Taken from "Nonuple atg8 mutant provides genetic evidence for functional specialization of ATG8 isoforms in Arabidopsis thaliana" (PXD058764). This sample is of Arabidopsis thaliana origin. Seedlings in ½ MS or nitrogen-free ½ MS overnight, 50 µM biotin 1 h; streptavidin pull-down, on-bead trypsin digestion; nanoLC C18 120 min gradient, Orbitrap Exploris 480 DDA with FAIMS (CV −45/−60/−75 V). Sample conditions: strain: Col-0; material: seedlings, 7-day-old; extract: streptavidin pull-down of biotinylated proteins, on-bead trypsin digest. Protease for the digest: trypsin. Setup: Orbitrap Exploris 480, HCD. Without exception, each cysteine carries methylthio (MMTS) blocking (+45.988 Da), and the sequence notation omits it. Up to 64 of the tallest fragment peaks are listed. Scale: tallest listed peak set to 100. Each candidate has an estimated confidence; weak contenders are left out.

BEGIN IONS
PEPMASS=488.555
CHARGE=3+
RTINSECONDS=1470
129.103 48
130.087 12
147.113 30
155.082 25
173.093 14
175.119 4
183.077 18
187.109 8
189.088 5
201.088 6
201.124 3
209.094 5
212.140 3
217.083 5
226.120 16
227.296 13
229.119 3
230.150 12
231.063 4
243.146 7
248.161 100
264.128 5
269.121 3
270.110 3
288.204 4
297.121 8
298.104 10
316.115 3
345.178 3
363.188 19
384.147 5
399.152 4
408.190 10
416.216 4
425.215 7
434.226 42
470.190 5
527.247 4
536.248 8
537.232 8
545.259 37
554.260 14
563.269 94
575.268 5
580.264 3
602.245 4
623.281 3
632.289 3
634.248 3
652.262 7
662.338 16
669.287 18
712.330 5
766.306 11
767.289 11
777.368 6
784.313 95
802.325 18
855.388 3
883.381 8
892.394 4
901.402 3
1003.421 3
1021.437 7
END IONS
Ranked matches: {"EANKEDDVEADTK": "high"}
Formula: C58H94N16O28 | Theoretical neutral mass: 1462.6423 Da | Bond coverage: 11 of 12 | Measured neutral mass: 1462.643 Da | Residues whose order the peaks leave open: E1-A2
Ions assigned:
248.161  y(2)
784.313  b(7)-18
563.269  y(5)
129.103  y(1)-18
434.226  y(4)
545.259  y(5)-18
147.113  y(1)
363.188  y(3)
802.325  b(7)
183.077  b(2)-18
669.287  b(6)-18
662.338  y(6)
173.093  a(2)
554.260  b(5)-18
130.087  y(1)-17
230.150  y(2)-18
298.104  b(3)-17
297.121  b(3)-18
883.381  b(8)-18
243.146  int NK
1021.437  y(9)
425.215  b(4)-18
201.088  b(2)
777.368  y(7)
575.268  y(10)^2
217.083  int DT
189.088  int DT-28
231.063  int DD
416.216  y(4)-18
892.394  y(8)
345.178  y(3)-18
316.115  int EAD
201.124  int VE-28
632.289  y(11)^2
623.281  y(11)-18^2
229.119  int VE
1003.421  y(9)-18